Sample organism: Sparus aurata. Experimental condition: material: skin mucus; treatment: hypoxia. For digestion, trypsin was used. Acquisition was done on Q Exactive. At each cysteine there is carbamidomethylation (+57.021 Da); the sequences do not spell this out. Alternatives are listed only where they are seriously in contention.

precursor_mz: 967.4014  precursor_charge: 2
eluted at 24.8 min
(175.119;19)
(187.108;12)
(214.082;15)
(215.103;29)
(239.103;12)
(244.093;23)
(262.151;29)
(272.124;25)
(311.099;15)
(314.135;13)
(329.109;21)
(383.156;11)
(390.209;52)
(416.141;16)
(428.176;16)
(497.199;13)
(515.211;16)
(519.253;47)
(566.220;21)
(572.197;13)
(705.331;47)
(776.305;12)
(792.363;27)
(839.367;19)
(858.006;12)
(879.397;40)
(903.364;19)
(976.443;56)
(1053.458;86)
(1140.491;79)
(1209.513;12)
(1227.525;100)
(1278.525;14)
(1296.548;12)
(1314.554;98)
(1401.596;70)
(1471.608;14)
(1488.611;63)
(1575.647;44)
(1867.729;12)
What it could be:
  VDGSSSSSSSSSSSWEQSR - confident, 99%
Modified residues: none
Elemental formula: C74H116N24O37
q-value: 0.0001
Ion assignments: 175.119 -> y1 | 187.108 -> a2 | 215.103 -> b2 | 262.151 -> y2 | 272.124 -> b3 | 390.209 -> y3 | 428.176 -> b5-H2O | 515.211 -> b6-H2O | 519.253 -> y4 | 705.331 -> y5 | 776.305 -> b9-H2O | 792.363 -> y6 | 879.397 -> y7 | 1053.458 -> y9 | 1140.491 -> y10 | 1209.513 -> y11-H2O | 1227.525 -> y11 | 1296.548 -> y12-H2O | 1314.554 -> y12 | 1401.596 -> y13 | 1488.611 -> y14 | 1575.647 -> y15